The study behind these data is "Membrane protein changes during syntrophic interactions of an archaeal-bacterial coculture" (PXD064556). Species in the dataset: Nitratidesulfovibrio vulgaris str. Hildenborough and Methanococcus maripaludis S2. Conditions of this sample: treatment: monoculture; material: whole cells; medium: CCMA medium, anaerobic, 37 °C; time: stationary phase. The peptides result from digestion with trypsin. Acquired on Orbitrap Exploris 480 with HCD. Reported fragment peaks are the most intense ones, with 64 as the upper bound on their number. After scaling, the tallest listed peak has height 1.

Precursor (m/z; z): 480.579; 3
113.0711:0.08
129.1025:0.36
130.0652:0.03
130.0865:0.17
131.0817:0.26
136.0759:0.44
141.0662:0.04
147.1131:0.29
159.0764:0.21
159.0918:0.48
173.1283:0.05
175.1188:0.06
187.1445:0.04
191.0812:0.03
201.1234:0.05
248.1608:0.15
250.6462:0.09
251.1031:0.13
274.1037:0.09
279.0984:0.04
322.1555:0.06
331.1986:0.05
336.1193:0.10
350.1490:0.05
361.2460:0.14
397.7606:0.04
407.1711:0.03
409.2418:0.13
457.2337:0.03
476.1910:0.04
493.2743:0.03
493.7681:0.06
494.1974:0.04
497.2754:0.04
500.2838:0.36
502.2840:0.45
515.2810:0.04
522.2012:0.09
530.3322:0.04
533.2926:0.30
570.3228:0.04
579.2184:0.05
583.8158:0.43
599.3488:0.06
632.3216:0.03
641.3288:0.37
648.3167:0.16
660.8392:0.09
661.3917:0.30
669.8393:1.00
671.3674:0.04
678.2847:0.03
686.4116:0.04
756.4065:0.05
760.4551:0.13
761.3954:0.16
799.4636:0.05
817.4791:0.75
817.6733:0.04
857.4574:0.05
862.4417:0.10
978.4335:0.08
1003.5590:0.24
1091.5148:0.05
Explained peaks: y1 +K (147.1131), y2 +T (248.1608), y3 +L (361.2460), y5 +GD (533.2926), y6 +K (661.3917), y6²⁺ (331.1986), y7 +V (760.4551), y8 +G (817.4791), y8²⁺ (409.2418), y9 +W (1003.5590), y9²⁺ (502.2840), y10²⁺ +Y (583.8158), y11²⁺ +D (641.3288), y12²⁺ +G (669.8393), b2 +TG (159.0764), b3 +D (274.1037), y1-H2O (129.1025), y1-NH3 (130.0865), y5-H2O (515.2810), y8-H2O (799.4636), y9-H2O²⁺ (493.2743), y9-NH3²⁺ (493.7681), y11-H2O²⁺ (632.3216), y12-H2O²⁺ (660.8392), b2-H2O (141.0662), a2 (131.0817), int(DY-CO) (251.1031), int(DY) (279.0984), int(YW-CO) (322.1555), int(GDY) (336.1193), int(YW) (350.1490), int(YWG) (407.1711), int(GDYW) (522.2012), immonium Y (136.0759), immonium W (159.0918)
Best match: TGDYWGVKGDLTK (0.99)
Modified residues: none; Molecular formula: C65H98N16O21; Bond coverage: 11 of 12; Protein: Putative mechanosensitive ion channel (MMP1486, Q6LX66); Protein positions: 230-242; Order not fixed by the main ion series: G9-D10